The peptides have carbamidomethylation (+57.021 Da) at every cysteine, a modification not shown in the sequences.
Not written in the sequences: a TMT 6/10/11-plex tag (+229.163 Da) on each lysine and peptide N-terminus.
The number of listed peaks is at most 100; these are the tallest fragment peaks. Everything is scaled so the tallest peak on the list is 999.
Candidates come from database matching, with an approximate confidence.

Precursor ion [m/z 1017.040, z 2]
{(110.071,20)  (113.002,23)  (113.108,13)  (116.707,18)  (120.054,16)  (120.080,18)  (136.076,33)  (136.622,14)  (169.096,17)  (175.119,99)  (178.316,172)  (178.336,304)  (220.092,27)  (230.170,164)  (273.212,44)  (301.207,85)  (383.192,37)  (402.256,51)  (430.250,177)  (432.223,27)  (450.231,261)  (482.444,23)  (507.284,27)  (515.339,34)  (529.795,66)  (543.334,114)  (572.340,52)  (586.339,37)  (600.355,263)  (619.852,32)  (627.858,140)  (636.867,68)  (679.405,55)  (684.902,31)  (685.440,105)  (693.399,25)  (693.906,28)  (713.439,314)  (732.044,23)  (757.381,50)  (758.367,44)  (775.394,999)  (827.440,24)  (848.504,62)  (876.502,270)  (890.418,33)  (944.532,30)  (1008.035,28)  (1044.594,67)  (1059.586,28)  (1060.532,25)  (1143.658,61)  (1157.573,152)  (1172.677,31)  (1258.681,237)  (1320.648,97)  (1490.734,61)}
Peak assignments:
* 175.119 = y(1)
* 450.231 = y(4)
* 775.394 = y(7)
* 890.418 = y(8)
* 1060.532 = y(10)
* 1157.573 = y(11)
* 1320.648 = y(12)
* 1490.734 = y(14)
* 301.207 = b(1)
* 430.250 = b(2)
* 543.334 = b(3)
* 600.355 = b(4)
* 713.439 = b(5)
* 876.502 = b(6)
* 1044.594 = b(8)
* 1143.658 = b(9)
* 1258.681 = b(10)
* 432.223 = y(4)-H2O
* 757.381 = y(7)-H2O
* 758.367 = y(7)-NH3
* 273.212 = a(1)
* 402.256 = a(2)
* 515.339 = a(3)
* 685.440 = a(5)
* 848.504 = a(6)
* 1008.035 = precursor-H2O++
* 169.096 = int. PA
* 383.192 = int. PAVD
* 136.076 = imm Y
* 230.170 = whole tag
Sequence: AELGIYPAVDPLDSTSR
Reliability: very high, 99%
PTMs: only the fixed ones
Elemental formula: C87[13C]4H146N21[15N]O30
Calculated mass: 2032.0680 Da
Intensity explained: 75%
Cleavages seen: 12 of 16
Source protein: ATP synthase F(1) complex subunit beta, mitochondrial (ATP5F1B, P06576)
Species: Homo sapiens
Peptide ends: one end was not made by the enzyme
Residues whose order the peaks leave open: P11-D13, S14-S16

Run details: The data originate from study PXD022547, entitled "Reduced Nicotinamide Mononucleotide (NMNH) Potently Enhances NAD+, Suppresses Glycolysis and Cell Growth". The sample was obtained from Homo sapiens. The digesting enzyme was trypsin. Note that the data were acquired on Orbitrap Fusion Lumos with HCD fragmentation.